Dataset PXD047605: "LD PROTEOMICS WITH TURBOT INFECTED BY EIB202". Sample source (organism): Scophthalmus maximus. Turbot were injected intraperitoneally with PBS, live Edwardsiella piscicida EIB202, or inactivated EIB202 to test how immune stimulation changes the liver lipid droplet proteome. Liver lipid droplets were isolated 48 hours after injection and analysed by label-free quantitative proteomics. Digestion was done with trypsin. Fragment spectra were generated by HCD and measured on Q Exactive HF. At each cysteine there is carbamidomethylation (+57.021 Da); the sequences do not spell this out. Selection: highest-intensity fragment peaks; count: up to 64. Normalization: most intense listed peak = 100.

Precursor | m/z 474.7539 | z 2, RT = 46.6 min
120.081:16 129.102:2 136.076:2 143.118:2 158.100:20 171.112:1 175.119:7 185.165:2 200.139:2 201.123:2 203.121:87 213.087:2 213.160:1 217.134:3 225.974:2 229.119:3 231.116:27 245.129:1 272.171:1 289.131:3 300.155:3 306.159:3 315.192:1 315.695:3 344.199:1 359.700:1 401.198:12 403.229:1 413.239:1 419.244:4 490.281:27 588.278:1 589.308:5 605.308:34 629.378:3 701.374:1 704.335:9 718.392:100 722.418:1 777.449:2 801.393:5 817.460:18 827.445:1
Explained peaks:
  175.119 y(1)
  185.165 int(VL-CO)
  201.123 int(LD-CO)
  203.121 a(2)
  213.160 int(VL)
  229.119 int(LD)
  231.116 b(2)
  289.131 y(2)-NH3
  300.155 int(LDA)
  306.159 y(2)
  344.199 b(3)
  359.700 y(6)++
  413.239 int(LDAI)
  419.244 y(3)
  490.281 y(4)
  588.278 y(5)-NH3
  605.308 y(5)
  718.392 y(6)
  817.460 y(7)
Possible peptides:
* MVLDAIMR (99%)
Modifications: none; Elemental formula: C40H73N11O11S2; Calculated monoisotopic mass: 947.4932 Da; Error: +0.0 ppm; Share of listed intensity explained: 77%; Bond coverage: 7 of 7; Measured neutral mass: 947.493 Da; Order not shown by the fragments: none
Probably mixed in: FPDWLDR, charge 2, m/z 474.73; its peaks: b(2) 245.129, y(3) 403.229, y(4) 589.308, y(5) 704.335, y(6) 801.393